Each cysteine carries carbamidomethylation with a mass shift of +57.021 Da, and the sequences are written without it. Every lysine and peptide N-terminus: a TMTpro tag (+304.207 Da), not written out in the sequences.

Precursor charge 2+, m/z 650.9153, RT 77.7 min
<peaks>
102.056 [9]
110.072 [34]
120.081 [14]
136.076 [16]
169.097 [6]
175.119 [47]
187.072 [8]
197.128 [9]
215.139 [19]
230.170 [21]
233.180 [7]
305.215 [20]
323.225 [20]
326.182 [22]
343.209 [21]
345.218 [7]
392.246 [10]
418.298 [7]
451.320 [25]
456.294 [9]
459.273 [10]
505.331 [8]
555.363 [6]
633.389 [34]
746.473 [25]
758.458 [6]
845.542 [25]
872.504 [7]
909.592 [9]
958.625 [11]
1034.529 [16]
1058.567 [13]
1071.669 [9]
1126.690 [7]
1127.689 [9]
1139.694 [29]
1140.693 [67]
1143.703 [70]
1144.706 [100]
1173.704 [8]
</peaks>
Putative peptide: SLQIVLPAR (confidence 0.99)
PTMs: only the fixed ones
Chemical formula: C53[13C]7H106N14[15N]2O15
Monoisotopic mass: 1299.8199 Da
Error: -3.0 ppm
Explained intensity: 31%
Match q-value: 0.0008
Precursor neutral mass: 1299.816 Da
What each peak is:
<peaks>
102.056 [9] <?>
110.072 [34] <?>
120.081 [14] <?>
136.076 [16] <?>
169.097 [6] <?>
175.119 [47] <y1>
187.072 [8] <?>
197.128 [9] <?>
215.139 [19] <?>
230.170 [21] <?>
233.180 [7] <?>
305.215 [20] <intact tag>
323.225 [20] <?>
326.182 [22] <y3-17>
343.209 [21] <y3>
345.218 [7] <?>
392.246 [10] <b1>
418.298 [7] <?>
451.320 [25] <?>
456.294 [9] <y4>
459.273 [10] <?>
505.331 [8] <b2>
555.363 [6] <y5>
633.389 [34] <b3>
746.473 [25] <b4>
758.458 [6] <?>
845.542 [25] <b5>
872.504 [7] <?>
909.592 [9] <y8>
958.625 [11] <b6>
1034.529 [16] <?>
1058.567 [13] <?>
1071.669 [9] <?>
1126.690 [7] <?>
1127.689 [9] <?>
1139.694 [29] <?>
1140.693 [67] <?>
1143.703 [70] <?>
1144.706 [100] <?>
1173.704 [8] <?>
</peaks>

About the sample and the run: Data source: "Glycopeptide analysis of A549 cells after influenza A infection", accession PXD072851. Recorded for this sample: organism: Homo sapiens; influenza A virus; strain: A549; material: cells; fraction: F14. Digestion: trypsin. Fragmentation mode: HCD.